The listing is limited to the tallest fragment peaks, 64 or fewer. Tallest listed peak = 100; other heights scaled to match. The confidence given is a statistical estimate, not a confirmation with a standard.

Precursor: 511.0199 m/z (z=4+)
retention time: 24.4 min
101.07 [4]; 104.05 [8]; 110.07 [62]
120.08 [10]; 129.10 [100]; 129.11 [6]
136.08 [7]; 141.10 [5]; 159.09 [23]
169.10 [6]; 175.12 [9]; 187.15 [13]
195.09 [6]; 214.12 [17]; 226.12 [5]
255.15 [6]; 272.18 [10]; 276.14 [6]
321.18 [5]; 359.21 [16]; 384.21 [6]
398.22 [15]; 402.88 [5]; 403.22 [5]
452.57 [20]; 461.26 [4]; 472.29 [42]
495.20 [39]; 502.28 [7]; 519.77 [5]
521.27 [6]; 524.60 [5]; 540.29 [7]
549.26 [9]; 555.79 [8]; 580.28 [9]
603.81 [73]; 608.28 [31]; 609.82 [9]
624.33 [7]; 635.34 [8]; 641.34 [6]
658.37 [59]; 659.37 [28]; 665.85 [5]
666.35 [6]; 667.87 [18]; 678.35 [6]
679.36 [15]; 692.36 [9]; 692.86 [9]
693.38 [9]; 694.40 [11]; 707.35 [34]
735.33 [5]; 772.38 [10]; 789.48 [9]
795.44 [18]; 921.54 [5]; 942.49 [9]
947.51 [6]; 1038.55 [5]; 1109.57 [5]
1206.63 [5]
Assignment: HGANDLVKPAGWHWISPR
Confidence in the match: 99%
Calculated mass: 2040.0442 Da
Precursor error: +3.1 ppm
Cleavages seen: 14 of 17
Order not shown by the fragments: A3-D5, G11-W12
Matched peaks:
Imm-H	110.07
Imm-R	129.11
int(PA-CO)	141.10
Imm-W	159.09
int(PA)	169.10
y1	175.12
b2	195.09
int(PAG)	226.12
y2-NH3	255.15
y2	272.18
y5-NH3++	321.18
y3	359.21
y6++	398.22
y10+++	402.88
y4	472.29
b5	495.20
b10++	502.28
y8++	519.77
y10++	603.81
b6	608.28
y17+++	635.34
y5-NH3	641.34
y5	658.37
y11++	667.87
a7	679.36
b13++	692.36
b13++ 13C	692.86
b7	707.35
y6	795.44
y8	1038.55
y9	1109.57
y10	1206.63

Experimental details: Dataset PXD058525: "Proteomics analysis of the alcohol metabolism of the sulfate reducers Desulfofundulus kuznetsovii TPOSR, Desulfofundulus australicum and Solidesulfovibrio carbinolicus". The sample: material: cells; genotype: wild type; treatment: electron donor: ethanol; dose: 20 mM; medium: sulfate basal medium with cobalt and vitamin B12; time: mid-exponential phase. Proteins were proteolysed with trypsin. Setup: Orbitrap Exploris 480, HCD.